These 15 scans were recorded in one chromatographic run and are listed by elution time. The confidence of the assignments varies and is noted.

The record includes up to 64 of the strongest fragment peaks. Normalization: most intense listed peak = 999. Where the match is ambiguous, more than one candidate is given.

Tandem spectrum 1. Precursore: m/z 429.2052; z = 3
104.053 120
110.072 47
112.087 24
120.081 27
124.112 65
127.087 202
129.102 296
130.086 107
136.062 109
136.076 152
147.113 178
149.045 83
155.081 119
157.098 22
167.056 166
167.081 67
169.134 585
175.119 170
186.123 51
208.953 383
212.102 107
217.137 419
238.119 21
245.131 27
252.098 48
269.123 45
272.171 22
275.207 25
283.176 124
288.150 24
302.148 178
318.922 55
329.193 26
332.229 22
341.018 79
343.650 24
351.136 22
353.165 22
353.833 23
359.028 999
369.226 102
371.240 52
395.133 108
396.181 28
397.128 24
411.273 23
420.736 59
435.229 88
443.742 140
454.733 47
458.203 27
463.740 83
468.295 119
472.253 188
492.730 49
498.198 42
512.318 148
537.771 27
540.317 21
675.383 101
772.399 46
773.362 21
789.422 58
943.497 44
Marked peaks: imm(M) = 104.05; y1-H2O = 129.10; y1-NH3 = 130.09; imm(Y) = 136.08; y1 = 147.11; a2 = 217.14; b2 = 245.13; GPN internal = 269.12; y2 = 275.21; PGK internal = 283.18; y3 = 332.23; y4-H2O = 411.27; y8-H3PO4^2+ = 443.74; y9-H3PO4^2+ = 472.25; y8^2+ = 492.73; y5-H3PO4 = 512.32; y10-H3PO4^2+ = 537.77; y6-H3PO4 = 675.38; y6 = 773.36; y7-H3PO4 = 789.42; y9-H3PO4 = 943.50
Candidate: IMGPNYT[+79.9663]PGKK, 99%
Share of listed intensity explained: 33% | Cleavages seen: 6 of 10 | Protein: Elongation factor 2 (EEF2, P13639)

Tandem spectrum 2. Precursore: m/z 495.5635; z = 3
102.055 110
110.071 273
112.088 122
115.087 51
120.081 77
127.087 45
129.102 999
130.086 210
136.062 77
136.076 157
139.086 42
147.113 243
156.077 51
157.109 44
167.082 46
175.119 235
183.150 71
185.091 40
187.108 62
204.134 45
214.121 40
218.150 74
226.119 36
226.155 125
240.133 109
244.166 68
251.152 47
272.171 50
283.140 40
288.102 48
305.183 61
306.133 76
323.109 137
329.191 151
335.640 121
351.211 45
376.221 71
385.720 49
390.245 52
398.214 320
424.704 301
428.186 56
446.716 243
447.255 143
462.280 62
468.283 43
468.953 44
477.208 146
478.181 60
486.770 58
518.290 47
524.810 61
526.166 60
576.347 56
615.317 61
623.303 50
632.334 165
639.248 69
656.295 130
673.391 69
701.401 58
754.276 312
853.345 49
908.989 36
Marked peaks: imm(R-NH3) = 112.09; y1-H2O = 129.10; y1-NH3 = 130.09; y1 = 147.11; AAA internal = 214.12; y2 = 218.15; y3 = 305.18; y4 = 376.22; b4-H3PO4 = 428.19; y5 = 447.26; y6 = 518.29; b4 = 526.17; y7-NH3 = 615.32; y7 = 632.33; b5 = 639.25; b6-H3PO4 = 656.30; b6 = 754.28; b7 = 853.35
Candidate: S[+79.9663]RSDIDVNAAASAK, 50% or SRS[+79.9663]DIDVNAAASAK, 50%
Protein: CLIP-associating protein 1 (CLASP1, Q7Z460)

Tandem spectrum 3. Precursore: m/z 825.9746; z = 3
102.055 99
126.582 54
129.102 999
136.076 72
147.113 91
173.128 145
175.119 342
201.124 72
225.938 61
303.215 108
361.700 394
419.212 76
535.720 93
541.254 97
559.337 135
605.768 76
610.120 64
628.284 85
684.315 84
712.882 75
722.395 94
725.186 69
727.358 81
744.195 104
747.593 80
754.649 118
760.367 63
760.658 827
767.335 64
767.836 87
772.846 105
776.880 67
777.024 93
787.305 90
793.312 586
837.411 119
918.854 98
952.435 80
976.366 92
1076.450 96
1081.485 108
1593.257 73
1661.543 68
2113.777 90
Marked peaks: imm(E) = 102.06; imm(Y) = 136.08; y1 = 175.12; y2 = 303.22; y5^2+ = 361.70; y6^2+ = 419.21; y8^2+ = 541.25; y4 = 559.34; y9^2+ = 605.77; b6-H3PO4 = 628.28; y5 = 722.40; precursor-H3PO4^3+ = 793.31; y6 = 837.41; y7 = 952.44; y8 = 1081.49
Candidate: KSLDS[+79.9663]DES[+79.9663]EDEEDDYQQKR, 45% or KS[+79.9663]LDSDES[+79.9663]EDEEDDYQQKR, 40% or KS[+79.9663]LDS[+79.9663]DESEDEEDDYQQKR, 10%
Protein: 28 kDa heat- and acid-stable phosphoprotein (PDAP1, Q13442)

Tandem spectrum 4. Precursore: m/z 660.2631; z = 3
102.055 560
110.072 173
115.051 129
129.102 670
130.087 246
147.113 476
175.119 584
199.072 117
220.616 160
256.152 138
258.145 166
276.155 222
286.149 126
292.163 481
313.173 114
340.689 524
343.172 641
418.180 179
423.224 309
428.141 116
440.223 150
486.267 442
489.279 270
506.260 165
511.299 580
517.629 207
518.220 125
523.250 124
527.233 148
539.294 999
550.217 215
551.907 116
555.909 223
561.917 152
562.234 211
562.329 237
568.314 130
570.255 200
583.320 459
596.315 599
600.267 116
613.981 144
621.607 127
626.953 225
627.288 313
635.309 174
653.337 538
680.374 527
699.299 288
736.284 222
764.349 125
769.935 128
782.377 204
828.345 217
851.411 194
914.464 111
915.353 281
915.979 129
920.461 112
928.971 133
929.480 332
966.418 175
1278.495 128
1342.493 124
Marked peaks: imm(E) = 102.06; y1-H2O = 129.10; y1-NH3 = 130.09; y1 = 147.11; b4^2+ = 220.62; y2-H2O = 258.15; y2 = 276.16; b2 = 286.15; b3 = 343.17; y3 = 423.22; b4 = 440.22; y4-CH4SO = 506.26; a5 = 511.30; b11-H3PO4^2+ = 527.23; b5 = 539.29; y9-H3PO4^2+ = 550.22; y4 = 570.26; b6 = 596.32; b7 = 653.34; y5 = 699.30; y6-CH4SO = 764.35; b8 = 782.38; y6 = 828.35; b10-H3PO4 = 966.42
Candidate: REGPVGGES[+79.9663]DSEEM[+15.9949]FEK, 70% or REGPVGGESDS[+79.9663]EEM[+15.9949]FEK, 25%
Protein: Microtubule cross-linking factor 1 (MTCL1, Q9Y4B5)

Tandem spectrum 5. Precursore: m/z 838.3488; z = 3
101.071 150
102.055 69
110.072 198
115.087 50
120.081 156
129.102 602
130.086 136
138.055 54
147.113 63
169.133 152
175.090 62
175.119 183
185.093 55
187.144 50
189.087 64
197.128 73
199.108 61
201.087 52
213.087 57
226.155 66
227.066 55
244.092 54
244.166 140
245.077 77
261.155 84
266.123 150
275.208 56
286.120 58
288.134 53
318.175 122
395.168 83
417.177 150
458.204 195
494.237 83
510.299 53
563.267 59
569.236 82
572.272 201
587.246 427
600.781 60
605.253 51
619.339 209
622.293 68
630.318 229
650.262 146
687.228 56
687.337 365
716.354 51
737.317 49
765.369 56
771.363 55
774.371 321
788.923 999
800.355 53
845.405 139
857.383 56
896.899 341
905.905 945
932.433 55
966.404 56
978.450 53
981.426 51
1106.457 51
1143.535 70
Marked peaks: imm(E) = 102.06; imm(F) = 120.08; y1-H2O = 129.10; y1-NH3 = 130.09; y1 = 147.11; b2 = 189.09; AE internal = 201.09; y3 = 261.16; y4 = 318.18; y12-NH3^2+ = 458.20; y15-H2O^2+ = 563.27; y15^2+ = 572.27; y16^2+ = 600.78; b6-H3PO4 = 605.25; y8 = 630.32; y9 = 687.34; y10 = 774.37; y23^2+ = 800.36; y11 = 845.41; y25^2+ = 857.38; y26-H2O^2+ = 896.90; y26^2+ = 905.91; y12 = 932.43; y15 = 1143.54
Candidate: TSS[+79.9663]FAEPGGGGGGGGGGPGGSASGPGGTGGGK, 75% or TS[+79.9663]SFAEPGGGGGGGGGGPGGSASGPGGTGGGK, 10%
Protein: Glycogen synthase kinase-3 alpha (GSK3A, P49840)

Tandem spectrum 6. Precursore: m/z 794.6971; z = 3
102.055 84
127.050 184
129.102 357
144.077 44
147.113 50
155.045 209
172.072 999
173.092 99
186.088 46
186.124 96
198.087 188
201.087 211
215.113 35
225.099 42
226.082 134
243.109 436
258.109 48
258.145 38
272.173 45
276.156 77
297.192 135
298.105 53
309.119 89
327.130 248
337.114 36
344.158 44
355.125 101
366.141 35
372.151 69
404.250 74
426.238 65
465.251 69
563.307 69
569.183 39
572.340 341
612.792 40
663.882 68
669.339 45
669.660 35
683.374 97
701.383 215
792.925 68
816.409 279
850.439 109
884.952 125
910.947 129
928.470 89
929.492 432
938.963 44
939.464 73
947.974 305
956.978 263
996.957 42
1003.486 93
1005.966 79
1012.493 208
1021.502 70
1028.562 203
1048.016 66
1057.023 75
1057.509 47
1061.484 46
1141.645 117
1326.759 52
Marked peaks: imm(E) = 102.06; y1-H2O = 129.10; a2 = 144.08; y1 = 147.11; b2-NH3 = 155.05; b2 = 172.07; AE-CO internal = 173.09; NA internal = 186.09; GK internal = 186.12; AE internal = 201.09; a3 = 215.11; b3-H2O = 225.10; b3-NH3 = 226.08; b3 = 243.11; AEG internal = 258.11; y2-H2O = 258.15; y2 = 276.16; PAK internal = 297.19; a4 = 344.16; b4-NH3 = 355.13; b4 = 372.15; y3 = 404.25; EPAK internal = 426.24; y8^2+ = 465.25; y5 = 572.34; y12^2+ = 663.88; y6-H2O = 683.37; y6 = 701.38; y14^2+ = 792.93; y7 = 816.41; y15^2+ = 850.44; y16-H3PO4^2+ = 884.95; y17-H3PO4^2+ = 928.47; y8 = 929.49; y18-H3PO4^2+ = 956.98; y18-H2O^2+ = 996.96; y18^2+ = 1005.97; y19-H3PO4^2+ = 1021.50; y9 = 1028.56; y20-H3PO4^2+ = 1057.02; y19-H2O^2+ = 1061.48; y10 = 1141.65; y12 = 1326.76
Candidate: GNAEGSS[+79.9663]DEEGKLVIDEPAKEK, 90% or GNAEGS[+79.9663]SDEEGKLVIDEPAKEK, 5%
Share of listed intensity explained: 75% | Cleavages seen: 15 of 21 | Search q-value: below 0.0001 | Protein: Hepatoma-derived growth factor (HDGF, P51858)

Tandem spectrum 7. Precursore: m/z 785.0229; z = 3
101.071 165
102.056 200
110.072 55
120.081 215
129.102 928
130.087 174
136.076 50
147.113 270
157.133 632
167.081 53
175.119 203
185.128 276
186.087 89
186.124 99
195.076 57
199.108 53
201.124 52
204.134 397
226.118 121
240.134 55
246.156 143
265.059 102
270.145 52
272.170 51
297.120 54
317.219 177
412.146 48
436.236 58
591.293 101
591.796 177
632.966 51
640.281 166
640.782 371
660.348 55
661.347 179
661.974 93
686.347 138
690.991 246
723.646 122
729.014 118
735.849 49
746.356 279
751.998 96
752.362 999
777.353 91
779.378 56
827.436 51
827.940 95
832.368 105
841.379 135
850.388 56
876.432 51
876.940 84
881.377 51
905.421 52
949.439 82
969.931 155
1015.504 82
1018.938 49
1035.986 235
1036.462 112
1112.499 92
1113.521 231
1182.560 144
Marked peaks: imm(Q) = 101.07; imm(F) = 120.08; y1-H2O = 129.10; y1-NH3 = 130.09; y1 = 147.11; a2 = 157.13; b2 = 185.13; y2-H2O = 186.12; LS internal = 201.12; y2 = 204.13; y3 = 317.22; y19^3+ = 723.65; precursor-H3PO4^3+ = 752.36; y14-H3PO4^2+ = 777.35; b16-H3PO4^2+ = 832.37; y15-H3PO4^2+ = 841.38; b18-H3PO4^2+ = 969.93; y19-H3PO4^2+ = 1035.99
Candidate: ALSSSKQSSSS[+79.9663]RDDNMFQIGK, 25% or ALSSSKQSSS[+79.9663]SRDDNMFQIGK, 25% or ALSSSKQS[+79.9663]SSSRDDNMFQIGK, 20% or ALSSSKQSS[+79.9663]SSRDDNMFQIGK, 15%
Protein: Activated RNA polymerase II transcriptional coactivator p15 (SUB1, P53999)

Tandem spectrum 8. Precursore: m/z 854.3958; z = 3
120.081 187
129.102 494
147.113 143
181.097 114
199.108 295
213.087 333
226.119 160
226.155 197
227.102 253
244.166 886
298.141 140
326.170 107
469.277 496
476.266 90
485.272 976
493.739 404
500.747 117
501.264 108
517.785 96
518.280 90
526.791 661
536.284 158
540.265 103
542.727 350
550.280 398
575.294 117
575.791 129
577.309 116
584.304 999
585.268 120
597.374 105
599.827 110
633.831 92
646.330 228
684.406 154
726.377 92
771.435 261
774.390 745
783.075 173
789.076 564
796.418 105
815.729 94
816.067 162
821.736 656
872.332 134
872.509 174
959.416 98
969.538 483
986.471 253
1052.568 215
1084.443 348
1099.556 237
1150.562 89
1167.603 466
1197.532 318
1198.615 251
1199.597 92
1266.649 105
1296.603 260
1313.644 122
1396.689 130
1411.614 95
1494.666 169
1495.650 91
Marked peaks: y1-H2O = 129.10; y1 = 147.11; PT-H2O internal = 181.10; PT internal = 199.11; PD internal = 213.09; QP internal = 226.12; y2-H2O = 226.16; y2 = 244.17; PDL internal = 326.17; y4 = 469.28; y9-H2O^2+ = 476.27; y9^2+ = 485.27; b9-H3PO4^2+ = 493.74; PTSSK internal = 501.26; y10-H3PO4^2+ = 526.79; PDLVD internal = 540.27; b9^2+ = 542.73; b10-H3PO4^2+ = 550.28; b5 = 577.31; y11-H3PO4^2+ = 584.30; y5 = 597.37; y12-H3PO4^2+ = 633.83; b6-H3PO4 = 646.33; y6 = 684.41; y7 = 771.44; b7-H3PO4 = 774.39; y15-H3PO4^2+ = 796.42; precursor-H3PO4^3+ = 821.74; y9 = 969.54; b9-H3PO4 = 986.47; y10-H3PO4 = 1052.57; b9 = 1084.44; b10-H3PO4 = 1099.56; y10 = 1150.56; y11-H3PO4 = 1167.60; b10 = 1197.53; b11-H3PO4 = 1198.62; b11 = 1296.60; b12-H3PO4 = 1313.64; b12 = 1411.61; b13-H3PO4 = 1494.67
Candidate: VSYRAS[+79.9663]QPDLVDT[+79.9663]PTSSKPQPK, 90% or VS[+79.9663]YRASQPDLVDT[+79.9663]PTSSKPQPK, 5%
Share of listed intensity explained: 79% | Cleavages seen: 12 of 21 | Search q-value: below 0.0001 | Protein: Proliferation marker protein Ki-67 (MKI67, P46013)

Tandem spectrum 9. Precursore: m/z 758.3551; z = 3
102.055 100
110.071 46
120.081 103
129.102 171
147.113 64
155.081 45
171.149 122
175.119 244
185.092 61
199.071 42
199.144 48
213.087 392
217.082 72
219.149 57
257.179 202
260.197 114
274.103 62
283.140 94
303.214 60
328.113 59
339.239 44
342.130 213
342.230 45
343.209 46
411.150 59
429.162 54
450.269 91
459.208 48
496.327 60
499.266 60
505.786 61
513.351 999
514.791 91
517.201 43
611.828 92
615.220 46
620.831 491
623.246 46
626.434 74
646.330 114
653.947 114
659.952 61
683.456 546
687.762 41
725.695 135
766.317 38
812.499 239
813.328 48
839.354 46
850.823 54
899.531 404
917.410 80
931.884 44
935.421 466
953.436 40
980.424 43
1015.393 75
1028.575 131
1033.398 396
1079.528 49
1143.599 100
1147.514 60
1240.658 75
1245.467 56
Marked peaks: imm(E) = 102.06; imm(F) = 120.08; y1 = 175.12; DP-CO internal = 185.09; ES-H2O internal = 199.07; DP internal = 213.09; ES internal = 217.08; y4^2+ = 257.18; SEG internal = 274.10; y2 = 303.21; DPD internal = 328.11; PLK internal = 339.24; PDE internal = 342.13; y6^2+ = 342.23; b3 = 343.21; PDES internal = 429.16; y8^2+ = 450.27; y4-NH3 = 496.33; b5-H3PO4 = 499.27; y9-H2O^2+ = 505.79; y4 = 513.35; y9^2+ = 514.79; b9^2+ = 517.20; y11-H2O^2+ = 611.83; y11^2+ = 620.83; b11^2+ = 623.25; y5 = 626.43; b6-H3PO4 = 646.33; y6 = 683.46; b12^2+ = 687.76; precursor-H3PO4^3+ = 725.70; y7 = 812.50; b7-H2O = 813.33; y8 = 899.53; b9-H3PO4 = 935.42; b9-H2O = 1015.39; y9 = 1028.58; b9 = 1033.40; y10 = 1143.60; y11 = 1240.66
Candidate: VSRS[+79.9663]SFSSDPDESEGIPLKR, 45% or VSRSS[+79.9663]FSSDPDESEGIPLKR, 45% or VS[+79.9663]RSSFSSDPDESEGIPLKR, 5%
Protein: Isoform Short of Proliferation marker protein Ki-67 (MKI67, P46013-2)

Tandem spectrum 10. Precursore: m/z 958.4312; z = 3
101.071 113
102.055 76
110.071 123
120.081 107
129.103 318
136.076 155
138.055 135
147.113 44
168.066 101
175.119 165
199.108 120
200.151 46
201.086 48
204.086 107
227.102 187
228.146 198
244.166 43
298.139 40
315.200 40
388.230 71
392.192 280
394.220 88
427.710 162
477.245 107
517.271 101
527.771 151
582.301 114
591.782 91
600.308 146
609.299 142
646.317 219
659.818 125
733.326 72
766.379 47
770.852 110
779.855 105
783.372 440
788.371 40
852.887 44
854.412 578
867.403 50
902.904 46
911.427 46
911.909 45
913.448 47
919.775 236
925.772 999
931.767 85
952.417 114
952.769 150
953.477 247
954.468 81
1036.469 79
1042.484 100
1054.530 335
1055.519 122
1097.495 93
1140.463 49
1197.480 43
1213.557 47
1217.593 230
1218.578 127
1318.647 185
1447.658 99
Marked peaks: imm(Q) = 101.07; imm(E) = 102.06; imm(H) = 110.07; imm(F) = 120.08; imm(Y) = 136.08; y1 = 175.12; a2 = 200.15; b2 = 228.15; y3 = 388.23; y6^2+ = 392.19; b4-H2O = 394.22; y7^2+ = 427.71; y8^2+ = 477.25; y4 = 517.27; y9^2+ = 527.77; b6-H2O = 582.30; b6 = 600.31; y10^2+ = 609.30; y5 = 646.32; y11^2+ = 659.82; b8-H3PO4 = 766.38; b15-H3PO4^2+ = 779.86; y6 = 783.37; y13^2+ = 788.37; y7 = 854.41; y15^2+ = 867.40; b17-H3PO4^2+ = 911.91; b9-H3PO4 = 913.45; precursor-H3PO4^3+ = 925.77; precursor-H2O^3+ = 952.42; precursor-NH3^3+ = 952.77; y8 = 953.48; b10-H3PO4 = 1042.48; y9 = 1054.53; b10 = 1140.46; b11 = 1197.48; y10 = 1217.59; y11 = 1318.65; y12 = 1447.66
Candidate: RAPSTSPS[+79.9663]FEGTQETYTVAHEENVR, 55% or RAPSTS[+79.9663]PSFEGTQETYTVAHEENVR, 25% or RAPS[+79.9663]TSPSFEGTQETYTVAHEENVR, 15%
Protein: MAPK regulated corepressor interacting protein 2 (MCRIP2, Q9BUT9)

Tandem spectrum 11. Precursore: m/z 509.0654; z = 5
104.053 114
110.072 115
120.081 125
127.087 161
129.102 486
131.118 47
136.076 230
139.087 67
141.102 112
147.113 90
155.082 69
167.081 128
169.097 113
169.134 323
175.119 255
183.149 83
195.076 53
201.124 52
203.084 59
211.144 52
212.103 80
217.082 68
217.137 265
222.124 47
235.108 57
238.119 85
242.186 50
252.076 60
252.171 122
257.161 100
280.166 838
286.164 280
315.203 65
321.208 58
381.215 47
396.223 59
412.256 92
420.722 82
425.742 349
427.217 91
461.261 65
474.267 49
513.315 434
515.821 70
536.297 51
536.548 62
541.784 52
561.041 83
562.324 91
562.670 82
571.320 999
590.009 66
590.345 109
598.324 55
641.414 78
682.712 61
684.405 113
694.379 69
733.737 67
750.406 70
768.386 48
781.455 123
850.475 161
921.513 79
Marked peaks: imm(M) = 104.05; imm(Y) = 136.08; y1 = 175.12; a2 = 217.14; y6^3+ = 252.17; y4^2+ = 257.16; y5^2+ = 321.21; y4 = 513.32; y8^2+ = 515.82; y14^3+ = 562.32; y5 = 641.41
Candidate: IMGPNYT[+79.9663]PGKKEDLYLKPIQR, 55% or IMGPNY[+79.9663]TPGKKEDLYLKPIQR, 30% or IMGPNYTPGKKEDLY[+79.9663]LKPIQR, 5%
Protein: Elongation factor 2 (EEF2, P13639)

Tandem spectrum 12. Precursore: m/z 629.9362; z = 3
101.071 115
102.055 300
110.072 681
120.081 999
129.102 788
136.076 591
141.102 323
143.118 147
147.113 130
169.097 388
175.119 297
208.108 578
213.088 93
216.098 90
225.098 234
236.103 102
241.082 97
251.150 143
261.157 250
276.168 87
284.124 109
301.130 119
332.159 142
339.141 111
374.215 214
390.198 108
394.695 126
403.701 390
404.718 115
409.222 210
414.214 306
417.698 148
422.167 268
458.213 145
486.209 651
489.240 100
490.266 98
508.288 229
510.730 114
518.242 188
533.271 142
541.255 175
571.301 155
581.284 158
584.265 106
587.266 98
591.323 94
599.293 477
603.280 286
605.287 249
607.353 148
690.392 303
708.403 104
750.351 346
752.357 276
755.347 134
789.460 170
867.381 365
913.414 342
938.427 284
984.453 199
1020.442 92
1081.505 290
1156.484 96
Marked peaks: imm(Q) = 101.07; imm(E) = 102.06; imm(H) = 110.07; imm(F) = 120.08; y1-H2O = 129.10; y1 = 147.11; b2 = 225.10; y2 = 261.16; PAD internal = 284.12; b4 = 339.14; y3 = 390.20; a5 = 458.21; b5 = 486.21; y9^2+ = 518.24; a6 = 571.30; b6-H2O = 581.28; b6 = 599.29; y5 = 605.29; y6 = 752.36; b8-H3PO4 = 755.35; y7 = 867.38; y8 = 938.43
Candidate: HSGGFLSS[+79.9663]PADFSQENK, 65% or HSGGFLS[+79.9663]SPADFSQENK, 30%
Protein: Lysine-specific demethylase 3B (KDM3B, Q7LBC6)

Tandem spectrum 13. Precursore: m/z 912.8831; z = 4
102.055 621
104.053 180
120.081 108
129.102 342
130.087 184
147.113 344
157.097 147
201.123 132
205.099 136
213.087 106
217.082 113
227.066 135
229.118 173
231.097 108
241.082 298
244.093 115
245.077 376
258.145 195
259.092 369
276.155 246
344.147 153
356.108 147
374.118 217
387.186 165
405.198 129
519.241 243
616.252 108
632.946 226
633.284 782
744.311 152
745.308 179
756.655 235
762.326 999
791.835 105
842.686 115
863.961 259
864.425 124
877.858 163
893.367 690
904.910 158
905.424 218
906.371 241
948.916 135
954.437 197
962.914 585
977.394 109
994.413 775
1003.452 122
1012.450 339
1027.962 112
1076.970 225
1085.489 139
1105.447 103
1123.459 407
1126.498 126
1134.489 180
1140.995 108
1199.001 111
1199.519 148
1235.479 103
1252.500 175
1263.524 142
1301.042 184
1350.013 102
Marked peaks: imm(E) = 102.06; imm(M) = 104.05; y1-H2O = 129.10; y1-NH3 = 130.09; y1 = 147.11; VE-CO internal = 201.12; ET-H2O internal = 213.09; ED-CO internal = 217.08; ED-H2O internal = 227.07; VE internal = 229.12; ET internal = 231.10; EE-H2O internal = 241.08; EN internal = 244.09; ED internal = 245.08; y2-H2O = 258.15; EE internal = 259.09; y2 = 276.16; VED internal = 344.15; EDE-H2O internal = 356.11; EDE internal = 374.12; y3-H2O = 387.19; y3 = 405.20; y4 = 519.24; y5-NH3 = 616.25; y5 = 633.28; y6-H2O = 744.31; b20^3+ = 756.66; y6 = 762.33; b13^2+ = 791.84; b22^3+ = 842.69; b15^2+ = 877.86; y7 = 893.37; b16^2+ = 906.37; b17^2+ = 962.91; y8-NH3 = 977.39; y8 = 994.41; b18-H2O^2+ = 1003.45; b18^2+ = 1012.45; b19^2+ = 1076.97; b20-H3PO4^2+ = 1085.49; y9-H2O = 1105.45; y9 = 1123.46; b20^2+ = 1134.49; b21^2+ = 1199.00; y10-NH3 = 1235.48; y10 = 1252.50; b22^2+ = 1263.52; y22^2+ = 1301.04
Candidate: SGSS[+79.9663]PKWTHDKYQGDGIVEDEEETMENNEEK, 75% or SGS[+79.9663]SPKWTHDKYQGDGIVEDEEETMENNEEK, 15%
Protein: Bcl-2-associated transcription factor 1 (BCLAF1, Q9NYF8)

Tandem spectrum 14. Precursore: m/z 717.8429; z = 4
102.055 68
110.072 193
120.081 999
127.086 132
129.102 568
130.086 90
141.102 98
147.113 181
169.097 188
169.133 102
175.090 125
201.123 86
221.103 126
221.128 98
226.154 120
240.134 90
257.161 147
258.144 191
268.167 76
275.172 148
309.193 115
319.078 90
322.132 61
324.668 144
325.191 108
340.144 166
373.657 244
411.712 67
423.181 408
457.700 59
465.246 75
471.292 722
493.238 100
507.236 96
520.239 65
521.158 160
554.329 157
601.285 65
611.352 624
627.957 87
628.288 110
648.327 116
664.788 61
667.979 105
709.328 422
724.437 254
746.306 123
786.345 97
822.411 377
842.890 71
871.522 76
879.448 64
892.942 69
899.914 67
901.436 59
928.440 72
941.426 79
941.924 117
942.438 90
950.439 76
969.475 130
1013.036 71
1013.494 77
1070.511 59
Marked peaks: imm(E) = 102.06; imm(H) = 110.07; imm(F) = 120.08; y1-H2O = 129.10; y1-NH3 = 130.09; PA-CO internal = 141.10; y1 = 147.11; PA internal = 169.10; a2 = 175.09; PK internal = 226.15; y2-H2O = 257.16; y2-NH3 = 258.14; PAV internal = 268.17; y2 = 275.17; HT[+79.9663] internal = 319.08; b3-H2O = 322.13; b6-H3PO4^2+ = 324.67; b3 = 340.14; b6^2+ = 373.66; y7^2+ = 411.71; b4-H3PO4 = 423.18; b8^2+ = 457.70; y4 = 471.29; b9^2+ = 507.24; b5-H3PO4 = 520.24; b4 = 521.16; y5-H3PO4 = 554.33; y6-H3PO4 = 611.35; b6-H3PO4 = 648.33; b12^2+ = 664.79; y6 = 709.33; y7-H3PO4 = 724.44; b6 = 746.31; b14^2+ = 786.35; y7 = 822.41; b15^2+ = 842.89; y16-H3PO4^2+ = 879.45; b16^2+ = 899.91; b17-H3PO4^2+ = 901.44; y16^2+ = 928.44; b17-H2O^2+ = 941.43; b17-NH3^2+ = 941.92; b17^2+ = 950.44; y8 = 969.48; y19-H3PO4^2+ = 1013.04; y18^2+ = 1013.49
Candidate: AMHT[+79.9663]PKPAVGEEKDINTFLGT[+79.9663]PVQK, 99%
Share of listed intensity explained: 84% | Cleavages seen: 16 of 24 | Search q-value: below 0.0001 | Protein: Proliferation marker protein Ki-67 (MKI67, P46013)

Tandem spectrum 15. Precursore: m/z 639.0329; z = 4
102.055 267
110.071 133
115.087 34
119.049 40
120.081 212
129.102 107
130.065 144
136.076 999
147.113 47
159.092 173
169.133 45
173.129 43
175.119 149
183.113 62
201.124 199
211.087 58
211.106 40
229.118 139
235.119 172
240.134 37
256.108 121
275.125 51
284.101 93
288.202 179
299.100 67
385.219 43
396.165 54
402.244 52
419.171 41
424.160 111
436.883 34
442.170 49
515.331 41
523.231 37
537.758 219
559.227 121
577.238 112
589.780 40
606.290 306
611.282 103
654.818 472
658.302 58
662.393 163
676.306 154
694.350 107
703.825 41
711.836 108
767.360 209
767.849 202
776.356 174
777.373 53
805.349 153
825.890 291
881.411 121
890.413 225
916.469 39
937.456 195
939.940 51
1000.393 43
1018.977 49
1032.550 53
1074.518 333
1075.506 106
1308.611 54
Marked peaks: imm(E) = 102.06; imm(H) = 110.07; imm(F) = 120.08; imm(Y) = 136.08; imm(W) = 159.09; TV-CO internal = 173.13; y1 = 175.12; TV-H2O internal = 183.11; TV internal = 201.12; VE-H2O internal = 211.11; VE internal = 229.12; PH internal = 235.12; HH internal = 275.13; y2 = 288.20; y3-NH3 = 385.22; y3 = 402.24; b3-H3PO4 = 419.17; y10^3+ = 436.88; y4 = 515.33; y8^2+ = 537.76; b5-H3PO4 = 577.24; y9^2+ = 606.29; y10^2+ = 654.82; y5 = 662.39; b6-H3PO4 = 676.31; y11^2+ = 711.84; y12-H2O^2+ = 767.36; y12-NH3^2+ = 767.85; y12^2+ = 776.36; b7-H3PO4 = 805.35; y13^2+ = 825.89; y14-H2O^2+ = 881.41; y14^2+ = 890.41; y7 = 937.46; y15^2+ = 939.94; y17^2+ = 1018.98; y8 = 1074.52; y10 = 1308.61
Candidate: YS[+79.9663]WGTVEVENPHHC[+57.0215]DFLNLR, 98%
Share of listed intensity explained: 79% | Cleavages seen: 15 of 19 | Protein: Septin-1 (SEPTIN1, Q8WYJ6)

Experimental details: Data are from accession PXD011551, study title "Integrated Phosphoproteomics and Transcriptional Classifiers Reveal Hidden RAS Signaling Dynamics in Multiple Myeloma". Source organism: Homo sapiens. Cells lysed in guanidine HCl, trypsin digested, desalted on C18, phosphopeptides enriched by Fe3+-IMAC; nanoLC 3.5 h gradient on C18, Q Exactive Plus, data-dependent HCD, label-free. The sample: health: multiple myeloma; strain: MM.1S; extract: phosphopeptide enrichment (Fe3+-IMAC). Peptides were produced with trypsin as the protease. How were the spectra acquired? On Q Exactive Plus, using HCD.